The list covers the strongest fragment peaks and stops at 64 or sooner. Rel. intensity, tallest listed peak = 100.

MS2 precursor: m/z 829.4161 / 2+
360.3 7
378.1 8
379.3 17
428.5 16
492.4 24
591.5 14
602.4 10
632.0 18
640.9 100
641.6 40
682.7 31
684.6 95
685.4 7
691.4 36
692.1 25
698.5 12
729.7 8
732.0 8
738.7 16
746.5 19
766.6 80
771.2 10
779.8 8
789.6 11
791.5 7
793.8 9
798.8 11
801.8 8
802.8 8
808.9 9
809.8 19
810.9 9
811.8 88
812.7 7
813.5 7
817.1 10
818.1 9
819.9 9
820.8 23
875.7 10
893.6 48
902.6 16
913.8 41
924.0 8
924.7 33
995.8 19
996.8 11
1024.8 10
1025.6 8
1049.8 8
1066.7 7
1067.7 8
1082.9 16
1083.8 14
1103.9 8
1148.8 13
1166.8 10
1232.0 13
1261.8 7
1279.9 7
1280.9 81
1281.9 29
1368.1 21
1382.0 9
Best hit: EFTPTSADAFVLGFR (high)
Modified residues: none | Chemical formula: C77H112N18O23 | Calculated mass: 1656.8148 Da | Mass error: +1.7 ppm | Share of listed intensity explained: 45% | Backbone bonds with an ion: 10 of 14 | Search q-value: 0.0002 | Protein: Rieske domain-containing protein (SELMODRAFT_130316, D8T2F9) | Position in protein: 377-391 | Protein's organism: Selaginella moellendorffii | Observed mass: 1656.818 Da
Peak identities:
360.3 → b3-18
378.1 → b3
379.3 → y3
492.4 → y4
591.5 → y5
640.9 → y12^2+
682.7 → y13-18^2+
691.4 → y13^2+
738.7 → y6
791.5 → y7-18
809.8 → y7
810.9 → y7 iso1
820.8 → parent-18^2+
902.6 → b9-18
924.7 → y8
995.8 → y9
996.8 → y9 iso1
1049.8 → b10-18
1067.7 → b10
1082.9 → y10
1083.8 → y10 iso1
1148.8 → b11-18
1166.8 → b11
1261.8 → b12-18
1279.9 → b12
1280.9 → y12
1281.9 → y12 iso1
1382.0 → y13

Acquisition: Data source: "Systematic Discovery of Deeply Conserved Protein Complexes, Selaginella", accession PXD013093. The material is from Selaginella moellendorffii. The sample: run type: fraction series; material: green tissue; extract: native protein extract, size exclusion chromatography; fraction: SEC fraction 03. Proteolytic enzyme: trypsin. What were the spectra measured on? Orbitrap Fusion Lumos. Low-resolution MS/MS; allow 0.5 m/z on fragment masses.